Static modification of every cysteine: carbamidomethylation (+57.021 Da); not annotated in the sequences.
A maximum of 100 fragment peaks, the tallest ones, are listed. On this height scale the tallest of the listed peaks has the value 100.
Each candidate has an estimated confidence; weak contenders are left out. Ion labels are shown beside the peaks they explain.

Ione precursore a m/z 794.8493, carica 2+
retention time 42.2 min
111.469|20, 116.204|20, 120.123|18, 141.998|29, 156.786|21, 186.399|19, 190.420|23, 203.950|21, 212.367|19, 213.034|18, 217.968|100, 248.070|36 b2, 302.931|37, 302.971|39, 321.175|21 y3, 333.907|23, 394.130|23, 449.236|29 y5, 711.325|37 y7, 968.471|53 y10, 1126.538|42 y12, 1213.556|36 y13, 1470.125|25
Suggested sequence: SCQSSASAVDFGASSK (high)
Explained intensity: 36%
Cleavages seen: 7 of 15
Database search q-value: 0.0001
Source protein: DBF4-type zinc finger-containing protein 2 (ZDBF2, Q9HCK1)
Organism: Homo sapiens
Neutral mass: 1587.684 Da

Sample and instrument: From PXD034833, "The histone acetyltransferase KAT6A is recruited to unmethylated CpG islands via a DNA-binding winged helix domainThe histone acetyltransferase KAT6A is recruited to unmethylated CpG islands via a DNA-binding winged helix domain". Species: Homo sapiens. Conditions of this sample: strain: HEK293; material: cells; extract: FLAG immunoprecipitation. Digestion of the proteins employed trypsin. Spectra were recorded on Q Exactive HF using HCD fragmentation.